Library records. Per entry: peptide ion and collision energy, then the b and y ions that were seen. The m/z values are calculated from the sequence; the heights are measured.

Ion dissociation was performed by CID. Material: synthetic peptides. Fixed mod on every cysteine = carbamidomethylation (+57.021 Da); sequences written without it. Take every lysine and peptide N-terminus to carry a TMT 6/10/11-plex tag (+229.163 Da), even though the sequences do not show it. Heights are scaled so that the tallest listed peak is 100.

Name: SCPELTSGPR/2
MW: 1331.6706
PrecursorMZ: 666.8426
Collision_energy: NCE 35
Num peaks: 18
272.172 2 y2
317.202 18 b1
329.193 4 y3
416.225 6 y4
477.233 44 b2
508.745 1 y9^2
517.273 10 y5
574.286 2 b3
630.357 57 y6
703.328 60 b4
759.400 3 y7
816.412 27 b5
856.452 100 y8
917.460 22 b6
1004.492 18 b7
1016.483 20 y9
1061.513 19 b8
1158.566 7 b9

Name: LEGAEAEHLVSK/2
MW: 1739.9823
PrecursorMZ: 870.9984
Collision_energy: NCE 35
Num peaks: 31
343.254 21 b1
376.276 26 y1
463.308 85 y2
471.285 2 y6^2
472.297 44 b2
529.318 20 b3
533.772 22 b8^2
562.376 68 y3
571.324 2 y8^2
590.314 9 b9^2
600.355 27 b4
606.843 3 y9^2
635.354 4 y10^2
639.848 3 b10^2
675.460 51 y4
683.364 3 b11^2
699.875 7 y11^2
729.398 76 b5
800.435 43 b6
812.519 86 y5
929.478 100 b7
941.562 28 y6
1012.599 58 y7
1066.537 63 b8
1141.641 21 y8
1179.621 55 b9
1212.679 9 y9
1269.700 49 y10
1278.689 51 b10
1365.721 6 b11
1398.743 26 y11

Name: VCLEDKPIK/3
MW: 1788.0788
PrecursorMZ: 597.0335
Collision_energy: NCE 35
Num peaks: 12
329.239 4 b1
376.276 4 y1
472.339 100 y4^2
489.360 3 y2
529.852 7 y5^2
586.413 10 y3
602.353 8 b3
650.916 4 y7^2
707.412 4 b8^2
731.396 19 b4
846.423 38 b5
943.670 1 y4

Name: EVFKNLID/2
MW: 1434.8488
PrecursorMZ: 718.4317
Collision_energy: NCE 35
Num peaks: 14
359.213 10 b1
360.213 1 y3
458.281 7 b2
481.807 10 b4^2
539.329 45 y7^2
595.371 100 b6^2
605.350 4 b3
651.913 97 b7^2
831.514 5 y5
962.608 2 b4
978.582 10 y6
1076.651 1 b5
1077.651 9 y7
1189.734 2 b6

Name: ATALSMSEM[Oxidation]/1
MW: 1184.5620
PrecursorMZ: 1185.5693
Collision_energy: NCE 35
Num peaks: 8
402.255 8 b2
473.292 22 b3
586.376 38 b4
673.408 39 b5
804.449 41 b6
885.369 3 y8
891.481 42 b7
1020.523 100 b8

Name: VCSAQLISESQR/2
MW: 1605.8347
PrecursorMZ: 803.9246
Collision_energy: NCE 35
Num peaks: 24
303.178 2 y2
329.239 33 b1
360.188 1 y6^2
390.210 40 y3
416.730 1 y7^2
480.759 2 y8^2
489.269 99 b2
519.252 8 y4
576.301 14 b3
606.284 46 y5
647.338 23 b4
719.368 27 y6
775.397 64 b5
832.452 23 y7
888.481 69 b6
960.511 23 y8
1001.565 75 b7
1031.548 24 y9
1088.597 16 b8
1118.580 36 y10
1217.640 40 b9
1278.611 100 y11
1304.672 12 b10
1432.730 23 b11

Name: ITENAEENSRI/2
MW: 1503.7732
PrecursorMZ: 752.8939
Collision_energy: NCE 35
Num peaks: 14
343.254 25 b1
444.302 10 b2
489.278 25 y4
573.345 30 b3
618.321 35 y5
687.387 100 b4
758.425 10 b5
818.400 10 y7
887.467 55 b6
932.443 30 y8
1016.510 50 b7
1061.486 10 y9
1130.553 15 b8
1162.533 70 y10

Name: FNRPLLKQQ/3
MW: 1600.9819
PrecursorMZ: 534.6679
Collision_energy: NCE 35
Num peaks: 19
275.135 2 y2
316.700 2 y3^2
324.195 42 b3^2
372.721 2 b4^2
377.239 13 b1
429.784 5 y5^2
478.311 13 y6^2
485.805 100 b6^2
491.282 13 b2
556.361 5 y7^2
613.383 20 y8^2
632.393 33 y3
647.383 9 b3
664.434 9 b7^2
728.464 15 b8^2
745.477 20 y4
858.561 4 y5
955.614 24 y6
970.604 4 b6

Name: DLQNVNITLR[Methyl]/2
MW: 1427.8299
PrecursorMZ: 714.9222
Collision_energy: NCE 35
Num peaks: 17
302.219 5 y2
345.197 91 b1
403.266 13 y3
458.281 42 b2
516.350 10 y4
586.340 58 b3
630.393 35 y5
700.383 66 b4
729.462 27 y6
799.451 83 b5
843.505 60 y7
913.494 76 b6
971.563 63 y8
1026.578 59 b7
1084.647 100 y9
1127.626 39 b8
1240.710 29 b9

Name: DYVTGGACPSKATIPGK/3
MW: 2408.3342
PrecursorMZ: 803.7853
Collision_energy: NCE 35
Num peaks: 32
345.197 15 b1
376.276 13 y1
433.297 4 y2
508.260 16 b2
530.350 100 y3
586.892 5 y7^2
607.329 18 b3
630.408 1 y8^2
643.434 11 y4
678.934 31 y9^2
708.377 9 b4
744.482 12 y5
758.950 14 y10^2
765.398 5 b5
815.519 9 y6
822.419 9 b6
833.437 26 b12^2
851.490 17 y13^2
883.961 52 b13^2
893.457 13 b7
902.014 35 y14^2
940.503 63 b14^2
951.548 12 y15^2
989.029 2 b15^2
1017.540 2 b16^2
1033.079 19 y16^2
1053.487 12 b8
1172.777 2 y7
1237.572 1 b10
1259.809 1 y8
1356.861 2 y9
1879.999 1 b14

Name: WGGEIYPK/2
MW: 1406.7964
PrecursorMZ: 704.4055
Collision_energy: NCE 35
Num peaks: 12
376.276 17 y1
416.250 14 b1
473.328 100 y2
530.292 7 b3
636.392 31 y3
659.335 47 b4
749.476 15 y4
772.419 39 b5
878.518 5 y5
935.540 62 y6
992.561 32 y7
1032.535 1 b7

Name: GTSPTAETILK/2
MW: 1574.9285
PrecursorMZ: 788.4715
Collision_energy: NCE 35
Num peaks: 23
287.192 6 b1
376.276 59 y1
388.239 21 b2
416.771 1 y5^2
475.271 44 b3
489.360 59 y2
551.339 2 y8^2
572.324 3 b4
602.444 22 y3
645.379 6 y10^2
673.372 23 b5
703.492 60 y4
744.409 44 b6
832.534 25 y5
873.452 52 b7
903.571 21 y6
974.499 38 b8
1004.619 10 y7
1087.583 45 b9
1101.672 100 y8
1188.704 30 y9
1200.667 59 b10
1289.751 12 y10

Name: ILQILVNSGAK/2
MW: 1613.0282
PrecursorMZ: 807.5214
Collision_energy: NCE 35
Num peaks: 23
343.254 38 b1
376.276 38 y1
447.313 12 y2
456.338 38 b2
459.285 1 y7^2
504.334 26 y3
515.827 2 y8^2
579.856 2 y9^2
584.397 100 b3
591.366 73 y4
636.398 4 y10^2
697.481 97 b4
705.409 94 y5
810.565 33 b5
909.633 69 b6
917.562 97 y7
1023.676 48 b7
1030.646 49 y8
1110.708 12 b8
1158.704 35 y9
1167.730 6 b9
1238.767 20 b10
1271.788 57 y10